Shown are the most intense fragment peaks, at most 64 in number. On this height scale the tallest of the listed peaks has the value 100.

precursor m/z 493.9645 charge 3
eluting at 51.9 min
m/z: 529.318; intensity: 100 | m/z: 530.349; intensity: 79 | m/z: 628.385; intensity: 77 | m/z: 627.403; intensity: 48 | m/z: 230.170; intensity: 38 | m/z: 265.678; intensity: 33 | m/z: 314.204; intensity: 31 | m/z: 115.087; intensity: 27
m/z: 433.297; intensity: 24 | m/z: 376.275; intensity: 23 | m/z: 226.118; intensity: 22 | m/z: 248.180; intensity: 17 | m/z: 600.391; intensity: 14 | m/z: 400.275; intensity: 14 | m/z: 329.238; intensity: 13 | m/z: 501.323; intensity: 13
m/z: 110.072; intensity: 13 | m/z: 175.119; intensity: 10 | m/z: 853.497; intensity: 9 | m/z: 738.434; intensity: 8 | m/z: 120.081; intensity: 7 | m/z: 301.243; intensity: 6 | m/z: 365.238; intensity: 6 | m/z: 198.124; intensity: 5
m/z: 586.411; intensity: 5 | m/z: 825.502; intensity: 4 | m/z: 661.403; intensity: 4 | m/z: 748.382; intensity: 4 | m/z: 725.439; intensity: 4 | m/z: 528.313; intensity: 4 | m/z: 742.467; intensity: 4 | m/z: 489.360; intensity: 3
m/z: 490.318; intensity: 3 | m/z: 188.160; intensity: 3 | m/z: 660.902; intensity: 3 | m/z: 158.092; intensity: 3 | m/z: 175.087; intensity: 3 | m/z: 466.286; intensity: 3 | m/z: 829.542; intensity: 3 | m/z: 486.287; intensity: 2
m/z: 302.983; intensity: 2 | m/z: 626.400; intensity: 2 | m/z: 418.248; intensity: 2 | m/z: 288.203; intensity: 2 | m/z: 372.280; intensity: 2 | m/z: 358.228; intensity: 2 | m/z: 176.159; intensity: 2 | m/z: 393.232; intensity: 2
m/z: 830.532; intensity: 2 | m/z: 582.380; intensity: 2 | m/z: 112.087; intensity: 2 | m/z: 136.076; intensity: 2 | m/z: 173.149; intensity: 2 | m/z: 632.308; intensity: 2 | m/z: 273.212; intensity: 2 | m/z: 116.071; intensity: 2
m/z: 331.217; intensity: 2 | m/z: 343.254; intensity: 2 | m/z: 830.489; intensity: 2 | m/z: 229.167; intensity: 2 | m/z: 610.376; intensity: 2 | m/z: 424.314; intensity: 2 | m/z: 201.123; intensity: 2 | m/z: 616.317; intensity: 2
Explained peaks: 376.275 (y1 +K(+229.16)), 433.297 (y2 +G), 530.349 (y3 +P), 265.678 (y3^2), 627.403 (y4 +P), 314.204 (y4^2), 329.238 (b1 +(+229.16)-V), 400.275 (b2 +A), 529.318 (b3 +E), 628.385 (b4 +V), 725.439 (b5 +P), 853.497 (b6 +Q), 738.434 (y5-17), 418.248 (y6-17^2), 610.376 (b4-18), 301.243 (a1), 372.280 (a2), 501.323 (a3), 600.391 (a4), 825.502 (a6), 198.124 (int PQ-28), 226.118 (int PQ), 230.170 (cleaved tag)
Best hit: (+229.16)-VAEVPQPPGK(+229.16), 0.99
Chemical formula: C62[13C]8H116N14[15N]2O18 | Monoisotopic mass: 1478.8863 Da | Error: -9.8 ppm | Share of listed intensity explained: 77% | Protein match: Titin (TTN, A0A5F5PKC5) | Position in protein: 24017-24026 | Organism: Equus caballus | Order not fixed by the main ion series: none

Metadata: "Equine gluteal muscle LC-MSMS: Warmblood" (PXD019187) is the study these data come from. The sample was taken from Equus caballus. Proteins were proteolysed with trypsin. Spectra from Q Exactive HF.